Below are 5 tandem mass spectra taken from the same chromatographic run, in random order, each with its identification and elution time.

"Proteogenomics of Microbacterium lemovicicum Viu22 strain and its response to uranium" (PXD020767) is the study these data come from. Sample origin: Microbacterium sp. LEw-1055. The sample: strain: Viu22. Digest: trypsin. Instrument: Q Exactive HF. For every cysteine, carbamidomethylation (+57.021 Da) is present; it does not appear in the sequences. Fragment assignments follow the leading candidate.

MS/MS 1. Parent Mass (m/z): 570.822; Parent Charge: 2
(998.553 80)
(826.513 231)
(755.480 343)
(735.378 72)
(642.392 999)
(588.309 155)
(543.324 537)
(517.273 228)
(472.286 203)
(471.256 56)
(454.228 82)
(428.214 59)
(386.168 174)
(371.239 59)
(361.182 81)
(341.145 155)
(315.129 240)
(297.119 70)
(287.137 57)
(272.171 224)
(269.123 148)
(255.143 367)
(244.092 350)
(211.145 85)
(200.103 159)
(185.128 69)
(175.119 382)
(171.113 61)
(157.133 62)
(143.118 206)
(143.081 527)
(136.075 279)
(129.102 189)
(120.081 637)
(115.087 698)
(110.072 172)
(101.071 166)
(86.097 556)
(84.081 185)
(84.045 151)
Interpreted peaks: y1 = 175.119, y2 = 272.171, y3 = 371.239, y4 = 472.286, y5 = 543.324, y6 = 642.392, y7 = 755.480, y8 = 826.513, y10 = 998.553, b2 = 143.081, b3 = 200.103, b4 = 315.129, b5 = 386.168, y2-NH3 = 255.143, b4-H2O = 297.119, a2 = 115.087, a4 = 287.137, internal VA-CO = 143.118, internal AI-CO = 157.133, internal VA = 171.113, internal AI = 185.128, internal AGD = 244.092, immonium L/I = 86.097
Rank 1: AAGDAIVATVPR [99%]
tR = 51.4 min

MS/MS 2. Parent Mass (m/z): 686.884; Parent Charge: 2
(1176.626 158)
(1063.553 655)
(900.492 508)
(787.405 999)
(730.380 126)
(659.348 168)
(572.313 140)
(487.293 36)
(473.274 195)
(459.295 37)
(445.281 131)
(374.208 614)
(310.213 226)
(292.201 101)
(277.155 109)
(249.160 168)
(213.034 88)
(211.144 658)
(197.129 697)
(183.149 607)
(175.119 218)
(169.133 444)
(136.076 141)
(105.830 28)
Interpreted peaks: y1 = 175.119, y6 = 572.313, y7 = 659.348, y8 = 730.380, y9 = 787.405, y10 = 900.492, y11 = 1063.553, y12 = 1176.626, b2 = 197.129, b3 = 310.213, b4 = 473.274, b3-H2O = 292.201, a2 = 169.133, a4 = 445.281, internal PI-CO = 183.149, internal PI = 211.144, internal IY-CO = 249.160, internal IY = 277.155, internal PIY = 374.208, internal PIYI = 487.293, immonium Y = 136.076
Rank 1: VPIYIGASGPAATR [99%]
tR = 59.3 min

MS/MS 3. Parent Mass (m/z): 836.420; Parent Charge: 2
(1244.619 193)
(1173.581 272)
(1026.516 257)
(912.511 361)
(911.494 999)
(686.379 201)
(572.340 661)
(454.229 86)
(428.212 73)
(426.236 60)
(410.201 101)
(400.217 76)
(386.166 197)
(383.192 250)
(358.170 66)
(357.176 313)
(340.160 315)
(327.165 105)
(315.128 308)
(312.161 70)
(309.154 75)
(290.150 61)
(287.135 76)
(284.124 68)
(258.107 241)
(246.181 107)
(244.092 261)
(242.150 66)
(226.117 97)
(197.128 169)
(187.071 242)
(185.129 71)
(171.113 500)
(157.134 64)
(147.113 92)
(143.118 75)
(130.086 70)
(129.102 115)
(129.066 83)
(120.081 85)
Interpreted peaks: y1 = 147.113, y2 = 246.181, y5 = 572.340, y6 = 686.379, y8 = 911.494, y9 = 1026.516, y10 = 1173.581, y11 = 1244.619, b2 = 171.113, b3 = 242.150, b4 = 357.176, b5 = 428.212, y1-H2O = 129.102, y1-NH3 = 130.086, b5-H2O = 410.201, a2 = 143.118, a5 = 400.217, internal GA = 129.066, internal AD = 187.071, internal PQ = 226.117, internal GAD = 244.092, internal ADA = 258.107, internal AAF = 290.150, internal PTQ-H2O = 309.154, internal GADA = 315.128, internal PTQ = 327.165, internal PQN = 340.160, internal PTQV = 426.236, immonium F = 120.081
Rank 1: LGADAAFDPQNPTQVK [99%]
tR = 61.1 min

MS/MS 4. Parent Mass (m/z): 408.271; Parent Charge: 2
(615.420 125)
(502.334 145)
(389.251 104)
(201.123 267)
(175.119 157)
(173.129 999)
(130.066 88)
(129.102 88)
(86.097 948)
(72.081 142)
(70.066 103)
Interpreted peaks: y1 = 175.119, y3 = 389.251, y4 = 502.334, y5 = 615.420, b2 = 201.123, a2 = 173.129, immonium L/I = 86.097
Rank 1: SLLLTLR [99%]
tR = 72.6 min

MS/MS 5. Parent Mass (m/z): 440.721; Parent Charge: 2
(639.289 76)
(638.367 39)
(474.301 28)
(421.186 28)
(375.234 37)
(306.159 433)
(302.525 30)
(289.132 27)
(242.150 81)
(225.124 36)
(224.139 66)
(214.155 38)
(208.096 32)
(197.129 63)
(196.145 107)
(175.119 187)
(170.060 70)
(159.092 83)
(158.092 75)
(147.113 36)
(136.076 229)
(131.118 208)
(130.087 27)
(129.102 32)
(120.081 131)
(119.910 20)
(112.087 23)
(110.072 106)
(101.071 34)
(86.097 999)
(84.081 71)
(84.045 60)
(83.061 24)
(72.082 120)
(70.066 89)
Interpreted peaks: y1 = 175.119, y2 = 306.159, y3 = 421.186, y5 = 639.289, b2 = 242.150, y1-NH3 = 158.092, y2-NH3 = 289.132, b2-H2O = 224.139, b2-NH3 = 225.124, a2 = 214.155, immonium Q-NH3 = 84.045, immonium L/I = 86.097, immonium Q = 101.071, immonium R-NH3 = 112.087, immonium F = 120.081
Rank 1: LQAFDMR [95%]
tR = 50.2 min